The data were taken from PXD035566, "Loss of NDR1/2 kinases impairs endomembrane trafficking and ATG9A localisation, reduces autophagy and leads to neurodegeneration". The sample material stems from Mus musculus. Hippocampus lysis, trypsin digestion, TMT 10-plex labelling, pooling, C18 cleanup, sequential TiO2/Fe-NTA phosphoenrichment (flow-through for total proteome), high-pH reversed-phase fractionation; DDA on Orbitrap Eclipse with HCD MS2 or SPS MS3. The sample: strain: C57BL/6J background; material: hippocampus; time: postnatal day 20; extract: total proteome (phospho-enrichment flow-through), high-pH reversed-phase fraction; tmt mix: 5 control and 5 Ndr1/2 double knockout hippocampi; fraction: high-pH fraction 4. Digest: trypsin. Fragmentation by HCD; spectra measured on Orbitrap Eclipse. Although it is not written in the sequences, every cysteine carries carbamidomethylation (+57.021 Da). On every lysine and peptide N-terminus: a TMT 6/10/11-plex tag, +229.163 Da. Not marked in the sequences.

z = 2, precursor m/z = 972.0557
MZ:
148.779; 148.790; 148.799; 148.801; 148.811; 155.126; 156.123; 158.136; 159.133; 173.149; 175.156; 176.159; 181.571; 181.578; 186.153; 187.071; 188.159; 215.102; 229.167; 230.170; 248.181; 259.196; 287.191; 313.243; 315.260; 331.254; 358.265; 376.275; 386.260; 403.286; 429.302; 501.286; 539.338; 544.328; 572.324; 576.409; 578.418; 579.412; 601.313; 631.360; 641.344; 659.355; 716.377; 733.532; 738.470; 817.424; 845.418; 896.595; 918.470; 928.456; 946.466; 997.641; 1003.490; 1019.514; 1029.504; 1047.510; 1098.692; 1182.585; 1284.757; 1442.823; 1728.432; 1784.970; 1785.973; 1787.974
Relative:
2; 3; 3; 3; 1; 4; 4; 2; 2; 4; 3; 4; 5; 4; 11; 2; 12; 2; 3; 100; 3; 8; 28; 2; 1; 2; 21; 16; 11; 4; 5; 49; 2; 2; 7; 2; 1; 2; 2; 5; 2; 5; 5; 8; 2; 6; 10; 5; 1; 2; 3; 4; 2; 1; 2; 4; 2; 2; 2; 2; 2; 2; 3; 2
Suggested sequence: GVDASGETTYKK
How sure: confident, 99%
Alternative assignments: none found
PTMs: only the fixed ones
Calculated monoisotopic mass: 1942.0980 Da
Explained intensity: 74%
Bonds covered: 11 of 11
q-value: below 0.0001
Measured neutral mass: 1942.097 Da
Order not shown by the fragments: none
Explained peaks: 187.071: int DA | 215.102: int VD | 230.170: tag ion | 259.196: a1 | 287.191: b1 | 358.265: a2 | 376.275: y1 | 386.260: b2 | 501.286: b3 | 544.328: a4 | 572.324: b4 | 631.360: a5 | 641.344: b5-H2O | 659.355: b5 | 716.377: b6 | 733.532: y2 | 817.424: a7 | 845.418: b7 | 896.595: y3 | 918.470: a8 | 928.456: b8-H2O | 946.466: b8 | 997.641: y4 | 1019.514: a9 | 1029.504: b9-H2O | 1047.510: b9 | 1098.692: y5 | 1284.757: y7 | 1442.823: y9